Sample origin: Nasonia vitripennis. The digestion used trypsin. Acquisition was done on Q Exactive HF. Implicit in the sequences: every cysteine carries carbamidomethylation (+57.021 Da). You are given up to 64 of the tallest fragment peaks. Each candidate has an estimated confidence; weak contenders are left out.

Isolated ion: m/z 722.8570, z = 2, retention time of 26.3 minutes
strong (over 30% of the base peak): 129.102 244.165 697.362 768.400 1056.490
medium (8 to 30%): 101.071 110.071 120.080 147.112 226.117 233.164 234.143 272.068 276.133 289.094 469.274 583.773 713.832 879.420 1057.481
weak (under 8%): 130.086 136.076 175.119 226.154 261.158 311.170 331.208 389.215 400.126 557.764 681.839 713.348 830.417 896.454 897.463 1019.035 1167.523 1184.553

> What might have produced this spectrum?
IFQCQAGGNPQPK
ID confidence: 0.99
Also possible: -

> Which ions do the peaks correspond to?
101.071 = Imm-Q | 120.080 = Imm-F | 129.102 = y1-H2O | 130.086 = y1-NH3 | 147.112 = y1 | 226.117 = internal PQ | 226.154 = y2-H2O | 233.164 = a2 | 244.165 = y2 | 261.158 = b2 | 276.133 = internal FQ | 289.094 = internal QC | 389.215 = b3 | 469.274 = y4 | 697.362 = y7 | 768.400 = y8 | 879.420 = y9-NH3 | 896.454 = y9 | 1056.490 = y10 | 1167.523 = y11-NH3 | 1184.553 = y11